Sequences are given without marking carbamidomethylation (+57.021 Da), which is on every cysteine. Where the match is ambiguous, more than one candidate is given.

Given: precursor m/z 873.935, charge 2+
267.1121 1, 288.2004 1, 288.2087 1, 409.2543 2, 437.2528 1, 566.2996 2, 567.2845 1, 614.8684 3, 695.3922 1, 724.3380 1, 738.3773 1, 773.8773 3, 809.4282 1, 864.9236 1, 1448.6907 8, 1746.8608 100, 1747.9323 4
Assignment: SLVHEKDEAAYSEIR 0.90
Elemental formula: C75H119N21O27
Calculated mass: 1745.8584 Da
Share of listed intensity explained: 86%
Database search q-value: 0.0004
Observed mass: 1745.855 Da
Residues the ladder does not order: S1-L2, K6-D7, E8-A9, A10-E13, I14-R15
What each peak is: 288.2004 y2, 738.3773 y6, 724.3380 y12^2+, 773.8773 y13^2+, 437.2528 b4, 566.2996 b5, 809.4282 b7, 409.2543 a4, 864.9236 parent-18^2+, 1746.8608 parent

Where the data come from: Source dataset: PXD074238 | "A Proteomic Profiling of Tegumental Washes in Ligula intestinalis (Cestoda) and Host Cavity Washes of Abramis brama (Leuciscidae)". The protease here was trypsin. Instrument = timsTOF Pro.